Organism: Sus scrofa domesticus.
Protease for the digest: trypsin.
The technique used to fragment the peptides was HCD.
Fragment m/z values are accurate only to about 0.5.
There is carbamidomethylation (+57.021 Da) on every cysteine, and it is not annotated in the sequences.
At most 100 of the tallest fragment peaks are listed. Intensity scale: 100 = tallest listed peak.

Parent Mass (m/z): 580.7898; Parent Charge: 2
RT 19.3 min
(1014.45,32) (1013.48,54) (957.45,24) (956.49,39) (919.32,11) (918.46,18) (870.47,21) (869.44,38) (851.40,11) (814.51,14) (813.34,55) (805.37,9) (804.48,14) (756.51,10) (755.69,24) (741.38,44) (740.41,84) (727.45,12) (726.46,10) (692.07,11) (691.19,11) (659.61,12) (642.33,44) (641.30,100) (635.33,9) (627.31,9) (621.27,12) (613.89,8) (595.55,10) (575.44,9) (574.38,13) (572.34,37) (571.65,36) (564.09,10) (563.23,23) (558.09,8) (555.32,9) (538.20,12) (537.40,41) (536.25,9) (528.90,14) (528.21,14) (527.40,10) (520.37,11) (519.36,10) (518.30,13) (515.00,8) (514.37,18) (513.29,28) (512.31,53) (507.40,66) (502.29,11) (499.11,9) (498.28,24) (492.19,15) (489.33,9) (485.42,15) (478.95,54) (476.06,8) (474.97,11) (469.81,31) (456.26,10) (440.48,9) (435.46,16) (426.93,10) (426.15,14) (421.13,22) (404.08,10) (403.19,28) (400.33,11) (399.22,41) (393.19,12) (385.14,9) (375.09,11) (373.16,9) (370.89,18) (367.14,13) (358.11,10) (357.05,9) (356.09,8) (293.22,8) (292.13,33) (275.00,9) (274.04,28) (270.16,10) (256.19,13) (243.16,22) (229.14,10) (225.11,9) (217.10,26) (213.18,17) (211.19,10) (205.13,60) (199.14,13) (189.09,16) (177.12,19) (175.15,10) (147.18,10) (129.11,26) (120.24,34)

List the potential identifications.
FGSEVELRHS
P(correct): 99%
Also possible: nothing close

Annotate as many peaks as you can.
177.12 → a2
205.13 → b2
225.11 → y2-18
243.16 → y2
274.04 → b3-18
292.13 → b3
370.89 → y6(2+)
393.19 → a4
399.22 → y3
400.33 → y3 M+1
403.19 → b4-18
404.08 → b4-18 M+1
421.13 → b4
478.95 → y8(2+)
507.40 → y9(2+)
512.31 → y4
571.65 → precursor-18(2+)
641.30 → y5
642.33 → y5 M+1
740.41 → y6
741.38 → y6 M+1
851.40 → y7-18
869.44 → y7
870.47 → y7 M+1
918.46 → b8
919.32 → b8 M+1
956.49 → y8
957.45 → y8 M+1
1013.48 → y9
1014.45 → y9 M+1

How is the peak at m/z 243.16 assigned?
The signal at m/z 243.16 is annotated y2: the last 2 residues (HS), charge 1+.

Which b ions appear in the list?
b2, b3, b4 and b8.

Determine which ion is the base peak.
Identity of m/z 641.30: y5 - the last 5 residues (ELRHS), charge 1+.

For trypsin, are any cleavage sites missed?
1 altogether: after R8.